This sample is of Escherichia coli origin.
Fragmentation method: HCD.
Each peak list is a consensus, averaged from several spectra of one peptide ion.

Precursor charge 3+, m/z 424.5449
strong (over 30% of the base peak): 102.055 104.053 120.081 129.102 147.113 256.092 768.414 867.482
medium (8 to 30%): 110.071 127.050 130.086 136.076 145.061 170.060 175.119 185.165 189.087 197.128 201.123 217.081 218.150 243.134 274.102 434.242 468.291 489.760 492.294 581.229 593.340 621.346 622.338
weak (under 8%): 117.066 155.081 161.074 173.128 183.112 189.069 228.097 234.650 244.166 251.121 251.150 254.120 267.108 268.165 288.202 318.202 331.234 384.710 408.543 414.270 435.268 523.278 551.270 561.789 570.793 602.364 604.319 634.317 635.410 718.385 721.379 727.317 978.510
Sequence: MGSEVFH(ox)HLAK
Certainty: fairly confident
Next best: none
Calculated monoisotopic mass: 1270.6128 Da
Bonds covered: 9 of 10
Residues the ladder does not order: S3-E4
Annotated peaks:
m/z 102.055: immonium E
m/z 104.053: immonium M
m/z 110.071: immonium H
m/z 117.066: internal GS-CO
m/z 120.081: immonium F
m/z 127.050: internal GS-H2O
m/z 129.102: y(1)-H2O
m/z 130.086: y(1)-NH3
m/z 145.061: internal GS
m/z 147.113: y(1)
m/z 161.074: a(2)
m/z 189.069: b(2)
m/z 189.087: internal SE-CO
m/z 201.123: y(2)-NH3
m/z 217.081: internal SE
m/z 218.150: y(2)
m/z 234.650: y(4)(2+)
m/z 251.150: internal HL
m/z 256.092: internal GSE-H2O
m/z 274.102: internal GSE
m/z 331.234: y(3)
m/z 384.710: y(6)(2+)
m/z 434.242: y(7)(2+)
m/z 468.291: y(4)
m/z 489.760: y(8)-H2O(2+)
m/z 551.270: internal FH(ox)HL
m/z 561.789: y(10)-H2O(2+)
m/z 570.793: y(10)(2+)
m/z 604.319: y(5)-NH3
m/z 621.346: y(5)
m/z 768.414: y(6)
m/z 867.482: y(7)
m/z 978.510: y(8)-H2O